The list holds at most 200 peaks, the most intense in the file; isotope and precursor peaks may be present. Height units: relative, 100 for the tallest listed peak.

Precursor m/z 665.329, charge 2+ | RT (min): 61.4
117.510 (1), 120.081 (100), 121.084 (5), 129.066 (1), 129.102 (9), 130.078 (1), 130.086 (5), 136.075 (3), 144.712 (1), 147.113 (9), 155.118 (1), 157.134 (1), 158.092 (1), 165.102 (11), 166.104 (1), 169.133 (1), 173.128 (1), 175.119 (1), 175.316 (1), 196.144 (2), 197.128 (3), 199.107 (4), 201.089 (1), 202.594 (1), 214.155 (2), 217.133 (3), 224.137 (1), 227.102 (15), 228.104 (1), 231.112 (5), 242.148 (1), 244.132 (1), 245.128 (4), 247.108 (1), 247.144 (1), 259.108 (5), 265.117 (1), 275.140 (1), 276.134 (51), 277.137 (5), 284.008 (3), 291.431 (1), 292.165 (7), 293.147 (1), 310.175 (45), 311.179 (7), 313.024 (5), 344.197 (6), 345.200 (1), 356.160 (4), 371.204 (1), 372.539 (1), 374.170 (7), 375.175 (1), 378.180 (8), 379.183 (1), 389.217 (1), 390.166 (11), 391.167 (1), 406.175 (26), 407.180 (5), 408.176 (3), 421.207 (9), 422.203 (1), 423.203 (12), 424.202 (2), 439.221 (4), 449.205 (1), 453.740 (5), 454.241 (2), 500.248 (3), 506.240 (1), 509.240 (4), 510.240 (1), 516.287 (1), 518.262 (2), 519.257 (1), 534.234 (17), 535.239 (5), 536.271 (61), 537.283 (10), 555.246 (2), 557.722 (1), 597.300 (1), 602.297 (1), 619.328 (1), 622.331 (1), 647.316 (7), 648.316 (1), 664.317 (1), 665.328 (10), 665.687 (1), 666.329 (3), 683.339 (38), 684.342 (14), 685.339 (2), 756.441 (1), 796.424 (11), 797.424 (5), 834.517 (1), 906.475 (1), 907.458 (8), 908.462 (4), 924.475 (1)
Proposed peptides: {"(pyro)-QFFQIFPEYK": "99%"}
Mods: cyclisation to pyroglutamate on the N-terminus; Calculated monoisotopic mass: 1328.6441 Da; From protein: Probable serine carboxypeptidase CPVL (CPVL, Q9H3G5); Location: 185-194; Protein's organism: Homo sapiens; Neutral mass: 1328.643 Da; Stretches of unproven order: Q1-F2
Annotation:
120.08  imm. F
121.08  imm. F M+1
129.10  y1-H2O
130.09  y1-NH3
136.08  imm. Y
147.11  y1
199.11  internal-PE-CO
214.16  internal-QI-CO
217.13  internal-FP-CO
227.10  internal-PE
228.10  internal-PE M+1
231.11  a2
242.15  internal-QI
245.13  internal-FP
259.11  b2
276.13  internal-FQ
277.14  internal-FQ M+1
292.17  y2-H2O
293.15  y2-NH3
310.18  y2
311.18  y2 M+1
356.16  internal-FPE-H2O
374.17  internal-FPE
375.18  internal-FPE M+1
378.18  a3
379.18  a3 M+1
389.22  internal-FQI
390.17  internal-PEY
391.17  internal-PEY M+1
406.18  b3
407.18  b3 M+1
421.21  y3-H2O
423.20  internal-FFQ
424.20  internal-FFQ M+1
439.22  y3
453.74  y7-H2O++
454.24  y7-H2O++ M+1
506.24  a4
518.26  y4-H2O
534.23  b4
535.24  b4 M+1
536.27  y4
647.32  b5
648.32  b5 M+1
665.33  precursor++
683.34  y5
684.34  y5 M+1
796.42  y6
797.42  y6 M+1
906.48  y7-H2O
907.46  y7-NH3
908.46  y7-NH3 M+1
924.48  y7

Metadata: Sampled organism(s): Homo sapiens. Fragmentation = HCD.